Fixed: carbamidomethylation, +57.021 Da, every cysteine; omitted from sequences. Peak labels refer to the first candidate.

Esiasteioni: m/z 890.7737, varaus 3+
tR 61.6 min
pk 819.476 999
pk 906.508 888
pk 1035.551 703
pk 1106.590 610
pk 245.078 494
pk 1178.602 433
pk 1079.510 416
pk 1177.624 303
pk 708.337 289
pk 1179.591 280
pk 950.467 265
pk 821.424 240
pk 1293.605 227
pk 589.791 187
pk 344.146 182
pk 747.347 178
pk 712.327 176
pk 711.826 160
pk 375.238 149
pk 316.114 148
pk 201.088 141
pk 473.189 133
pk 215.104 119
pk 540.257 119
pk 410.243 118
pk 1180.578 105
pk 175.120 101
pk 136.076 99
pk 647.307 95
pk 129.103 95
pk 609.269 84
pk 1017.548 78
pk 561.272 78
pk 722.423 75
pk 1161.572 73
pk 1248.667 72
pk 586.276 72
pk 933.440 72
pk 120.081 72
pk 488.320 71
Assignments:
| m/z | ion |
|---|---|
| 175.120 | y1 +R |
| 375.238 | y3 +SL |
| 488.320 | y4 +L |
| 722.423 | y6 +SF |
| 819.476 | y7 +P |
| 410.243 | y7 2+ |
| 906.508 | y8 +S |
| 1035.551 | y9 +E |
| 1106.590 | y10 +A |
| 1177.624 | y11 +A |
| 1248.667 | y12 +A |
| 609.269 | b5 |
| 708.337 | b6 +V |
| 821.424 | b7 +L |
| 950.467 | b8 +E |
| 1079.510 | b9 +E |
| 1293.605 | b11 +VD |
| 1017.548 | y9-H2O |
| 1161.572 | y21-NH3 2+ |
| 933.440 | b8-NH3 |
| 201.088 | int EA |
| 215.104 | int VD |
| 245.078 | int DE |
| 316.114 | int DEA |
| 344.146 | int EVD |
| 473.189 | int EEVD |
| 561.272 | int PSNYV |
| 120.081 | immonium F |
| 136.076 | immonium Y |
Candidate sequences: {"FPSNYVLEEVDEAAAESPSFLSLR": "fairly high", "PFSNYVLEEVDEAAAESPSFLSLR": "very low"}
Mods: none; Chemical formula: C120H180N28O41; Monoisotopic mass: 2669.2861 Da; Mass error: +4.9 ppm; Share of listed intensity explained: 79%; Bonds covered: 16 of 23; Source protein: Cytoplasmic protein NCK2 (NCK2, O43639); Taxon: Homo sapiens; Order not fixed by the main ion series: F1-Y5, V10-D11, S19-F20, S22-L23

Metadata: Source species: Homo sapiens. For these spectra the fragmentation method was HCD.